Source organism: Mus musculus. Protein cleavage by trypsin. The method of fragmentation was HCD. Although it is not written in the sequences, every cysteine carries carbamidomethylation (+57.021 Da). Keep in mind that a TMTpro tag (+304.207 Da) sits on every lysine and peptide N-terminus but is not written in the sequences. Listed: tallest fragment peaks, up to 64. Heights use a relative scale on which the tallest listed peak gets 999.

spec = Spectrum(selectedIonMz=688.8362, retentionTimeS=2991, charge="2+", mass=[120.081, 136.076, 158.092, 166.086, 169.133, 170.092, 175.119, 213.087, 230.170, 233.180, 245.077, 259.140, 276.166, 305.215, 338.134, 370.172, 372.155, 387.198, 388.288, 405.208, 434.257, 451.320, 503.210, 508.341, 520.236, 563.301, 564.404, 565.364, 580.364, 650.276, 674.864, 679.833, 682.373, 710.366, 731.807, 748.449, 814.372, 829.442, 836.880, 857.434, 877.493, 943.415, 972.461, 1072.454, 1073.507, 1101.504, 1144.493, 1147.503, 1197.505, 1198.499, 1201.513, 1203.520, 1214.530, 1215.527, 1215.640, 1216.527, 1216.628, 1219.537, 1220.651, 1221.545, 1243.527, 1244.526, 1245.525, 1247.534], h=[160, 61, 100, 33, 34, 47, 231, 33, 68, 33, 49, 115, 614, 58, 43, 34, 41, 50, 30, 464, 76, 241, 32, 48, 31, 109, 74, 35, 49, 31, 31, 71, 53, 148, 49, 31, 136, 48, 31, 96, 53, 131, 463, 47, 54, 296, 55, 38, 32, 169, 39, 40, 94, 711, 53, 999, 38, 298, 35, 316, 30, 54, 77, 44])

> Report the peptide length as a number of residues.
8 residues long.

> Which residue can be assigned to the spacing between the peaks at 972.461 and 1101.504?
Observed 129.043, residue mass 129.043, matched to glutamate (E).

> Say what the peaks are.
* 175.119 = y1
* 276.166 = y2
* 405.208 = y3
* 520.236 = y4
* 814.372 = y6
* 943.415 = y7
* 434.257 = b1
* 563.301 = b2
* 710.366 = b3
* 857.434 = b4
* 972.461 = b5
* 1101.504 = b6
* 158.092 = y1-NH3
* 259.140 = y2-NH3
* 387.198 = y3-H2O
* 503.210 = y4-NH3
* 650.276 = y5-NH3
* 682.373 = a3
* 829.442 = a4
* 1073.507 = a6
* 679.833 = prec-H2O(2+)
* 245.077 = internal-DE
* 120.081 = imm. F
* 305.215 = tag ion

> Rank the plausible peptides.
EEFFDETR
Probability: 0.99

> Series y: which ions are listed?
y1, y2, y3, y4, y6 and y7.

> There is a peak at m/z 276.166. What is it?
Ion: y2. m/z: 276.166. Corresponds to the last 2 residues (TR), charge 1+.

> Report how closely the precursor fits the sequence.
Expected m/z 688.8363; deviation -0.1 ppm.